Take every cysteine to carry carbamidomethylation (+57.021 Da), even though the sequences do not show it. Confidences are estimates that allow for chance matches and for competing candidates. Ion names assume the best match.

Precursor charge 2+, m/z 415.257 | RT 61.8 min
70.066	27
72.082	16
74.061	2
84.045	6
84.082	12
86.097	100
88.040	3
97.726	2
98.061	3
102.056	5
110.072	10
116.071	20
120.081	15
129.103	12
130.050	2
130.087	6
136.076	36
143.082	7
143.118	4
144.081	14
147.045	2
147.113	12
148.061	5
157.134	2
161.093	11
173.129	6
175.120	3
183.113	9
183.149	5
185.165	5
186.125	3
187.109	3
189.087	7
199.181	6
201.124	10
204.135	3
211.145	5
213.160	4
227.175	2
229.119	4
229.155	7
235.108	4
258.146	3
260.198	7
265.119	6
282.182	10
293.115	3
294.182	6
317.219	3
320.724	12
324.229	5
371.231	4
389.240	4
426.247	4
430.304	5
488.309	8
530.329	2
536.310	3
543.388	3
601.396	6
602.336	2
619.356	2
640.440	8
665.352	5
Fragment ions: 147.113 y(1) +K | 260.198 y(2) +L | 389.240 y(3) +E | 488.309 y(4) +V | 601.396 y(5) +I | 229.119 b(2) +EV | 129.103 y(1)-H2O | 130.087 y(1)-NH3 | 371.231 y(3)-H2O | 102.056 a(1) | 201.124 a(2) | 72.082 Imm-V | 84.045 Imm-E-H2O | 84.082 Imm-K-NH3 | 86.097 Imm-L/I
Best hit: EVIVELK
Confidence: highly likely, 95%
Lower-ranked matches: none
Calculated mass: 828.4957 Da | Share of listed intensity explained: 40% | Bonds covered: 5 of 6 | Stretches of unproven order: E1-V2

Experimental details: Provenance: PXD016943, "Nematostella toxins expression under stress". The sample is from Nematostella vectensis. Sample details: material: whole polyps (3 females pooled); strain: North Carolina population; treatment: control (20 °C, normal conditions). The proteins underwent trypsin digestion. Spectra were recorded on Q Exactive using HCD fragmentation.